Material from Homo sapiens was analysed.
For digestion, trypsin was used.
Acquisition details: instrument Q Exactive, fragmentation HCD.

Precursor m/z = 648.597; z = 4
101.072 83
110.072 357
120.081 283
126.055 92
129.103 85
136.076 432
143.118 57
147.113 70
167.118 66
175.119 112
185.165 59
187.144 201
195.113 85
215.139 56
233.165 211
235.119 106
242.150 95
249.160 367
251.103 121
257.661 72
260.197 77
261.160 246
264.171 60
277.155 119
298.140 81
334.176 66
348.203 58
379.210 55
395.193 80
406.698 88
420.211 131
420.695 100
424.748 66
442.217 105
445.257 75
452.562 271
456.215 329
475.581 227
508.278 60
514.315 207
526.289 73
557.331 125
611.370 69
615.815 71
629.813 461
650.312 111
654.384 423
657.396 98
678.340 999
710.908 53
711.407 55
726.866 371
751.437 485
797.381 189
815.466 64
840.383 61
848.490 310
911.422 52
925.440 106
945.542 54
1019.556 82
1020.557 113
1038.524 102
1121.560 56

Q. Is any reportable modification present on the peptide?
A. Yes. The peptide carries the following: carbamidomethylation on C7.

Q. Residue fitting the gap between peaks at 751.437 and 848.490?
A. Delta = 97.053; match: proline (P) (residue mass 97.053).

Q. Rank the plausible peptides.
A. GALHPGC[+57.0215]FAPLHPPPPPPPPPAELK [confident, 99%]

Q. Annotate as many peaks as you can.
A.
- a2, 101.07
- imm H, 110.07
- imm F, 120.08
- y1-H2O, 129.10
- y1, 147.11
- int PP-CO, 167.12
- int PP, 195.11
- int HP, 235.12
- b3, 242.15
- y2, 260.20
- int PAE, 298.14
- int LHP, 348.20
- b4, 379.21
- int PPAE, 395.19
- b12+++, 420.21
- b8++, 420.70
- y8++, 424.75
- int PLHP, 445.26
- b13+++, 452.56
- b9++, 456.22
- int PPAEL, 508.28
- y5, 557.33
- b12++, 629.81
- y6, 654.38
- b13++, 678.34
- b14++, 726.87
- y7, 751.44
- b8, 840.38
- y8, 848.49
- b9, 911.42
- y9, 945.54
- b11, 1121.56

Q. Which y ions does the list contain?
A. y1, y2, y5, y6, y7, y8 and y9.

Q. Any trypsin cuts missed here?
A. Zero.